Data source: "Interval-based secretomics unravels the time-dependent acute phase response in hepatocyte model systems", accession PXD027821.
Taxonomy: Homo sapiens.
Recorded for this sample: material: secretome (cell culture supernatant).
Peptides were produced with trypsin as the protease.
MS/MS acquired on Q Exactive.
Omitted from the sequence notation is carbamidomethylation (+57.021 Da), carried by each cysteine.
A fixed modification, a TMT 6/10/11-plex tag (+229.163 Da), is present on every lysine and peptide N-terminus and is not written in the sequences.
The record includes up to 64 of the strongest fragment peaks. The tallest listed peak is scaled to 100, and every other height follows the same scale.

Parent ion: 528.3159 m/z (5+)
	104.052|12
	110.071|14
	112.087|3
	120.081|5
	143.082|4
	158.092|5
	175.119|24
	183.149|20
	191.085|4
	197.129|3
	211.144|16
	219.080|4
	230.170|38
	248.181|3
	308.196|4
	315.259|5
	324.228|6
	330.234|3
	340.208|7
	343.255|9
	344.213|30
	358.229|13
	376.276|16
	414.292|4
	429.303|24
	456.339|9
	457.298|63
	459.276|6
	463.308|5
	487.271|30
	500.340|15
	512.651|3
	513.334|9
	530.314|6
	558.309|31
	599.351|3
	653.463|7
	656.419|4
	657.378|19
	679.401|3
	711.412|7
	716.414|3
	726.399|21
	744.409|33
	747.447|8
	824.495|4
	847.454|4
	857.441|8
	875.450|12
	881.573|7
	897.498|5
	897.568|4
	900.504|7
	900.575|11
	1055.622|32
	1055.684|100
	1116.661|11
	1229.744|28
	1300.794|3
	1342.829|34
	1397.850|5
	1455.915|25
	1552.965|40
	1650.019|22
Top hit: QEAVSMIPPLLLNVRPHHK
Chance of being right: 99%
Molecular formula: C114[13C]8H203N31[15N]2O29S
Monoisotopic mass: 2636.5354 Da
Explained intensity: 54%
Source protein: RNA cytosine C(5)-methyltransferase NSUN2 (NSUN2, Q08J23)
Stretches of unproven order: N13-R15, P16-H17
Identified fragments: 376.28 [y1]; 513.33 [y2]; 747.45 [y4]; 1116.66 [y7]; 1229.74 [y8]; 1342.83 [y9]; 1455.92 [y10]; 1552.97 [y11]; 1650.02 [y12]; 358.23 [b1]; 487.27 [b2]; 558.31 [b3]; 657.38 [b4]; 744.41 [b5]; 875.45 [b6]; 726.40 [b5-H2O]; 857.44 [b6-H2O]; 330.23 [a1]; 459.28 [a2]; 530.31 [a3]; 716.41 [a5]; 847.45 [a6]; 183.15 [IP-CO internal]; 191.09 [SM-CO internal]; 211.14 [IP internal]; 219.08 [SM internal]; 308.20 [IPP internal]; 324.23 [PLL internal]; 104.05 [imm(M)]; 110.07 [imm(H)]; 112.09 [imm(R-NH3)]; 230.17 [cleaved tag]